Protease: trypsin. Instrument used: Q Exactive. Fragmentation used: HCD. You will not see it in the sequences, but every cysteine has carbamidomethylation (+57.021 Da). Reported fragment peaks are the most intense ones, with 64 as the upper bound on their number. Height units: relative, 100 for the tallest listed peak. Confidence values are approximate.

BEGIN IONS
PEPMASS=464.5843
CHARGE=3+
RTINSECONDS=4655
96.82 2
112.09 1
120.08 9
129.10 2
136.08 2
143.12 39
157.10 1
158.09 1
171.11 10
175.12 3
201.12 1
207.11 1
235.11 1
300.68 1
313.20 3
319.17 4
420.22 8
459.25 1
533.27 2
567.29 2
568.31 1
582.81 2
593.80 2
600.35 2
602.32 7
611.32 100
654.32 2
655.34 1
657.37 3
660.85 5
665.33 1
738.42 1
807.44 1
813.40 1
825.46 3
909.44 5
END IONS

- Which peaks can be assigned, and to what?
  175.12 → y1 +R
319.17 → y3 +SG
420.22 → y4 +T
567.29 → y5 +F
654.32 → y6 +S
909.44 → y9 +PSA
533.27 → y10 2+ +R
582.81 → y11 2+ +V
611.32 → y12 2+ +G
660.85 → y13 2+ +V
171.11 → b2 +AV
738.42 → b8
825.46 → b9 +S
158.09 → y1-NH3
602.32 → y12-H2O 2+
807.44 → b9-H2O
143.12 → a2
129.10 → int(VG-CO)
157.10 → int(VG)
207.11 → int(SF-CO)
235.11 → int(SF)
313.20 → int(GVR)
112.09 → imm. R-NH3
120.08 → imm. F

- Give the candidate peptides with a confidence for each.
  AVGVRPSASFTSGR - very high